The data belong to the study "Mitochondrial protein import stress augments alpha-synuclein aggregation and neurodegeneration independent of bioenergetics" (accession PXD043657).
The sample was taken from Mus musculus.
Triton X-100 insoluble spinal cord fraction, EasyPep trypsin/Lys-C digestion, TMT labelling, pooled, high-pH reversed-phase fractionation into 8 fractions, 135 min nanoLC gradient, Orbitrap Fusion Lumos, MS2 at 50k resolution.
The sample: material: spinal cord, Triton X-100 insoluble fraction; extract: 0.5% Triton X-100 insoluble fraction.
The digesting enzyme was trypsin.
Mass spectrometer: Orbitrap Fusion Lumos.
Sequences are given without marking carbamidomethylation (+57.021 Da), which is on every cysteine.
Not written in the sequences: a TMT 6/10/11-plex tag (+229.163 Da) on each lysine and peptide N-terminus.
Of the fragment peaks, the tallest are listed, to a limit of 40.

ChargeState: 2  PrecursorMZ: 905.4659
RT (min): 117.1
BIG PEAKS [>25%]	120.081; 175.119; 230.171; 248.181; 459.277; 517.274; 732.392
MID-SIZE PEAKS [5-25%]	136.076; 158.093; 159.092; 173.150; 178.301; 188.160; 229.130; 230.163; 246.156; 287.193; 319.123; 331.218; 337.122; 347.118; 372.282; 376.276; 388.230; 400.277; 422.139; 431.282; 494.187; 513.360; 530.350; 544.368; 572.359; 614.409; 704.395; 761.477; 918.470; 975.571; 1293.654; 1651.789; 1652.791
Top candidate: TGALCWFLDEAAAR (99%)
Modifications: only the fixed ones
Chemical formula: C78[13C]4H125N20[15N]O23S
Monoisotopic mass: 1808.9082 Da
Share of listed intensity explained: 64%
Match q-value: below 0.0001
Protein: 6-phosphogluconolactonase (Pgls, Q9CQ60)
Order not fixed by the main ion series: G2-A3, F7-D9
Fragment ions: y1 +R 175.119, y2 +A 246.156, y4 +AA 388.230, y5 +E 517.274, b1 +T 331.218, b3 +GA 459.277, b4 +L 572.359, b5 +C 732.392, b6 +W 918.470, b9 +FLD 1293.654, y1-NH3 158.093, y2-NH3 229.130, a3 431.282, a4 544.368, a5 704.395, CW-CO internal 319.123, CW internal 347.118, CWF internal 494.187, imm F 120.081, imm W 159.092, whole tag 230.171